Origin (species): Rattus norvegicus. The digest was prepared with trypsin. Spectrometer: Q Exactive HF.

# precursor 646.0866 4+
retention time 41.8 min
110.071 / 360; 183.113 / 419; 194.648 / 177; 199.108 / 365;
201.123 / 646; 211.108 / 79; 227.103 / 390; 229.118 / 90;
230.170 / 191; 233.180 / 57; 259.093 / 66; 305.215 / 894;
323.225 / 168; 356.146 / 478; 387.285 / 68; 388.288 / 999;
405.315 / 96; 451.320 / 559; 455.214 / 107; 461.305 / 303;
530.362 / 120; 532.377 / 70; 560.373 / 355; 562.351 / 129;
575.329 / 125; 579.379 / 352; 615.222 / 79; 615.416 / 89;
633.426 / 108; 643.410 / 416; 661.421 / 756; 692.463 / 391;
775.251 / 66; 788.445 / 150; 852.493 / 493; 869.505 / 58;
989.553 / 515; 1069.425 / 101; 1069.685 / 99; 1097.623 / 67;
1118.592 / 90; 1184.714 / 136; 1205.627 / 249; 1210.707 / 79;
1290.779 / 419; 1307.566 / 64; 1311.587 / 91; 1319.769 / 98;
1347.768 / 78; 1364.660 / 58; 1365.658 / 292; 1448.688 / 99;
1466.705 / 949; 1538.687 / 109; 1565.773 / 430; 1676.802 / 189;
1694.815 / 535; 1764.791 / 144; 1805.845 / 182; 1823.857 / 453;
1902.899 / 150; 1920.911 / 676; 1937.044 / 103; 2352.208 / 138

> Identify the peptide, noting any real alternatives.
EVK[TMTpro]PEEVTC[Carbamidomethyl]SEHC[Carbamidomethyl]LQK[TMTpro]
ID confidence: firm, 99%

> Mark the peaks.
y1 451.320, y2 579.379, y3 692.463, y4 852.493, y5 989.553, y6 1118.592, y7 1205.627, y8 1365.658, y9 1466.705, y10 1565.773, y11 1694.815, y12 1823.857, y13 1920.911, b2 229.118, b3 661.421, y2-NH3 562.351, y9-H2O 1448.688, y11-H2O 1676.802, y12-H2O 1805.845, y13-H2O 1902.899, b2-H2O 211.108, b3-H2O 643.410, b5-H2O 869.505, b7-H2O 1097.623, a2 201.123, a3 633.426, internal PE-CO 199.108, internal PE 227.103, internal EE 259.093, internal PEE 356.146, internal PEEV 455.214, internal K[TMTpro]P 530.362, internal VK[TMTpro] 532.377, internal K[TMTpro]PEE 788.445, imm(H) 110.071, cleaved tag 305.215

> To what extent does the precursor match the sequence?
Using the theoretical m/z of 646.0866, one obtains an error of 0.0 ppm.

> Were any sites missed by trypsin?
Count: 0.

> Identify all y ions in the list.
y1, y2, y3, y4, y5, y6, y7, y8, y9, y10, y11, y12 and y13.